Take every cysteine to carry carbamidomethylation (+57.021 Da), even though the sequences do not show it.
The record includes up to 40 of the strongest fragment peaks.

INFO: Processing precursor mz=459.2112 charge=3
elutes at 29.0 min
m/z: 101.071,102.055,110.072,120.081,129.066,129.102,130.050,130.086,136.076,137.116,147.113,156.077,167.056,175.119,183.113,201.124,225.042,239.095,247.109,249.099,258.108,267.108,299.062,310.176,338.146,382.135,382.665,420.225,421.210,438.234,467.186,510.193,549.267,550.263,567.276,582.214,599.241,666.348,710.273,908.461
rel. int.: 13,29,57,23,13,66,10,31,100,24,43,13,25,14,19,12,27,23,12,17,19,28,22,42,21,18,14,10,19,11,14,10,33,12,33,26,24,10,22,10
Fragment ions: 147.113 (y1 +K); 310.176 (y2 +Y); 438.234 (y3 +Q); 567.276 (y4 +E); 666.348 (y5 +V); 338.146 (b3 +AQ(deam)H); 467.186 (b4 +E); 582.214 (b5 +D); 710.273 (b6 +Q); 129.102 (y1-18); 130.086 (y1-17); 420.225 (y3-18); 421.210 (y3-17); 549.267 (y4-18); 258.108 (internal EQ); 267.108 (internal Q(deam)H); 382.135 (internal HED); 510.193 (internal HEDQ); 101.071 (imm(Q)); 102.055 (imm(E)); 110.072 (imm(H)); 136.076 (imm(Y))
Sequence: AQ(deam)HEDQVEQYK
Confidence: 99%
Also possible: none
Modifications: deamidation on Q2 | Molecular formula: C58H86N16O23 | Theoretical neutral mass: 1374.6052 Da | Matched intensity: 68% | Bonds covered: 8 of 10 | Protein match: Prelamin-A/C (LMNA, P02545) | Residues: 250-260 | Order taken from the database: A1-H3

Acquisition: The sample was taken from Homo sapiens. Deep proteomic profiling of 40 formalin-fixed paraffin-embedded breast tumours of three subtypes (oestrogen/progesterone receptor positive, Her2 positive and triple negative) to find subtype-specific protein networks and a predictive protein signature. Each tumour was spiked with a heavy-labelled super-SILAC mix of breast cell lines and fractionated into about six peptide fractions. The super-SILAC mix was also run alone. Sample details: material: breast tumour tissue (FFPE) spiked with super-SILAC mix. The proteins had been digested by trypsin. Method used for fragmentation: HCD.